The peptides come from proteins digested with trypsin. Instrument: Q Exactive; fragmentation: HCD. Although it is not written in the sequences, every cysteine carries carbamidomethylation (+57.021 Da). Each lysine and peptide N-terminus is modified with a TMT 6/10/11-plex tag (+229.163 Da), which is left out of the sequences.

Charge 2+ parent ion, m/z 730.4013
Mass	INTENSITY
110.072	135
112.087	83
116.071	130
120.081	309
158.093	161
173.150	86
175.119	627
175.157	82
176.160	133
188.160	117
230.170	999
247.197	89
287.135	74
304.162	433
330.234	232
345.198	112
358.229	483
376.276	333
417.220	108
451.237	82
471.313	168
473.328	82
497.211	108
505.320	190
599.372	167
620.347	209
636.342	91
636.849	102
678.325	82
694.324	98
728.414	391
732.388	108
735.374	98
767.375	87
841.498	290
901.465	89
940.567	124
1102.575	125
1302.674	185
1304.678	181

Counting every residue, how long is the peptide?
It contains 10 residues.

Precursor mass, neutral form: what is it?
Applying (m/z − 1.00728) × 2 yields 1458.788 Da.

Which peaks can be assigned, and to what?
175.119,y1
304.162,y2
732.388,y6
1102.575,y9
358.229,b1
471.313,b2
599.372,b3
728.414,b4
841.498,b5
940.567,b6
158.093,y1-NH3
287.135,y2-NH3
330.234,a1
112.087,immonium R-NH3
230.170,whole tag

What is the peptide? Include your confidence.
{"QLQELVSEER": 0.99}

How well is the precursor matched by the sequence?
The m/z calculates to 730.4013, so the error is 0.0 ppm.

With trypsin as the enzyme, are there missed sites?
The peptide contains none.

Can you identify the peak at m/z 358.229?
At m/z 358.229: b1, corresponding to the first residue (Q), charge 1+.

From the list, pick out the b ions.
b1, b2, b3, b4, b5 and b6.